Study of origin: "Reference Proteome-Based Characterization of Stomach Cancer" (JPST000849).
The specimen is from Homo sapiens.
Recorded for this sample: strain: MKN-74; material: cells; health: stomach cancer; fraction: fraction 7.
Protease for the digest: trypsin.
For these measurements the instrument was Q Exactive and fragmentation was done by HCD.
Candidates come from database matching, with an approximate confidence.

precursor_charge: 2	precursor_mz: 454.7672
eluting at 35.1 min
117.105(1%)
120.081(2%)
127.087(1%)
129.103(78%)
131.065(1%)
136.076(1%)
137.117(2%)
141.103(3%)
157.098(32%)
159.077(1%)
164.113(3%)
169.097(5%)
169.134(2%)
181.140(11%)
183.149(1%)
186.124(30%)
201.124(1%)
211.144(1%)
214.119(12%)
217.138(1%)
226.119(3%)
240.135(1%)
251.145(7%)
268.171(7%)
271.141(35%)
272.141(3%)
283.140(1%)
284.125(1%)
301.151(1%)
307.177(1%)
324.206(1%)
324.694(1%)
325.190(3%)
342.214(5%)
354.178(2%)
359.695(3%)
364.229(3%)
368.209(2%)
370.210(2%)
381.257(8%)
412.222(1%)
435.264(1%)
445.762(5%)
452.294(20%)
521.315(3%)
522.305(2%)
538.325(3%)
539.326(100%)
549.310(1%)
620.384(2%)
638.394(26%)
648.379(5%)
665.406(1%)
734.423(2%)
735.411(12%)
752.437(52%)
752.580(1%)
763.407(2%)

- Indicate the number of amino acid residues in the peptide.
  9 residues long.

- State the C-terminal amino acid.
  R, that is, arginine.

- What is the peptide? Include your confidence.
  1) GVNVSALSR(+6) (99%)

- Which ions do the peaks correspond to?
  a2 (129.103), b2 (157.098), int(SA) (159.077), y1-NH3 (164.113), y1 (181.140), int(VN-CO) (186.124), int(LS) (201.124), int(VN) (214.119), y2-NH3 (251.145), y2 (268.171), b3 (271.141), int(NVS-H2O) (283.140), int(NVS) (301.151), a4 (342.214), y3-NH3 (364.229), y7-NH3²⁺ (368.209), b4 (370.210), y3 (381.257), y4-NH3 (435.264), precursor-H2O²⁺ (445.762), y4 (452.294), y5-H2O (521.315), y5 (539.326), y6-H2O (620.384), y6 (638.394), y7-H2O (734.423), y7-NH3 (735.411), y7 (752.437)

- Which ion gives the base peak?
  m/z 539.326 is assigned as y5, that is, the last 5 residues (SALSR), charge 1+.

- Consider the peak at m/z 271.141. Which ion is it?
  m/z 271.141 is labelled b3, which refers to the first 3 residues (GVN), charge 1+.

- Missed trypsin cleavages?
  None were missed.

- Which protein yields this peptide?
  V-type proton ATPase catalytic subunit A (ATP6V1A, P38606), residues 121 to 129.